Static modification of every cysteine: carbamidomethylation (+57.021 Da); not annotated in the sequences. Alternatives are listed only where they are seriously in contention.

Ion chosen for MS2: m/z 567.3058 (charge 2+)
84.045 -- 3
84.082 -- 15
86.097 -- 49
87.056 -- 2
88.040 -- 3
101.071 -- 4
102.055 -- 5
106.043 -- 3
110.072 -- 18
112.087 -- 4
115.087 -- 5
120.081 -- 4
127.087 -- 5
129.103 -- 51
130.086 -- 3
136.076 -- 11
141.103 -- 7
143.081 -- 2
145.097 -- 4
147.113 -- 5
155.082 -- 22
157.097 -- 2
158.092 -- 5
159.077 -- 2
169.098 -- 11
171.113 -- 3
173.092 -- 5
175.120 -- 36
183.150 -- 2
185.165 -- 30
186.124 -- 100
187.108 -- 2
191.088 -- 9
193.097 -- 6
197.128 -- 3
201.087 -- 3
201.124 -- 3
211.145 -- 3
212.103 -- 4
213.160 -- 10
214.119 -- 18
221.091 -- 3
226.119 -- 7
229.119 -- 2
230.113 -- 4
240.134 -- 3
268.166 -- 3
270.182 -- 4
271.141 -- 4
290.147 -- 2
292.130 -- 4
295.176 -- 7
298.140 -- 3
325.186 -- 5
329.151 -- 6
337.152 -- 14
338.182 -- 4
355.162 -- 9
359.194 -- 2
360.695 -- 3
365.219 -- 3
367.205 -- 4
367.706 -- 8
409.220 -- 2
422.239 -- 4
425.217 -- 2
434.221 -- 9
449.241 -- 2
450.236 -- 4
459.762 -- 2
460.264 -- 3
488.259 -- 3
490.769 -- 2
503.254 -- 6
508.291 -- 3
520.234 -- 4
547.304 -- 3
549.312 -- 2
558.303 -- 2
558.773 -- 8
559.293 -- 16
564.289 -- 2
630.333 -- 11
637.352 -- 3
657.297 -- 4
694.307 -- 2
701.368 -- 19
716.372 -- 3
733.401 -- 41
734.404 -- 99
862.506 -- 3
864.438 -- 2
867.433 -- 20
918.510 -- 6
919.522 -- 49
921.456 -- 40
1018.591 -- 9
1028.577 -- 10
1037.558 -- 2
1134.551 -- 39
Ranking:
#1 LVGYAAAQQGR 99%
Chemical formula: C49H80N16O15
Theoretical neutral mass: 1132.5989 Da
Precursor mass error: -1.6 ppm
Share of listed intensity explained: 27%
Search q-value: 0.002
From protein: Molybdopterin-guanine dinucleotide biosynthesis protein MobA (SRIMR7_20010, A0ABY3Z2A3)
Protein positions: 278-288
Order taken from the database: L1-V2, Q8-G10
Matched peaks:
mz,ion
175.120,y1 +R
488.259,y4 +QQG
559.293,y5 +A
630.333,y6 +A
701.368,y7 +A
864.438,y8 +Y
921.456,y9 +G
213.160,b2 +LV
270.182,b3 +G
158.092,y1-NH3
185.165,a2
558.303,precursor-H2O++
214.119,internal-AAA
271.141,internal-AAQ
292.130,internal-GYA
84.045,imm(Q-NH3)
86.097,imm(L/I)
101.071,imm(Q)
112.087,imm(R-NH3)
136.076,imm(Y)

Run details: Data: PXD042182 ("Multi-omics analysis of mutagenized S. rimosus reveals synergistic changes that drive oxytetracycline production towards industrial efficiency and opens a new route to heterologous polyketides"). The origin of the sample is Streptomyces rimosus subsp. rimosus. Protease: trypsin. Instrument of acquisition: Q Exactive HF. Fragment m/z values are singly charged equivalents where a charge could be assigned, and as recorded otherwise.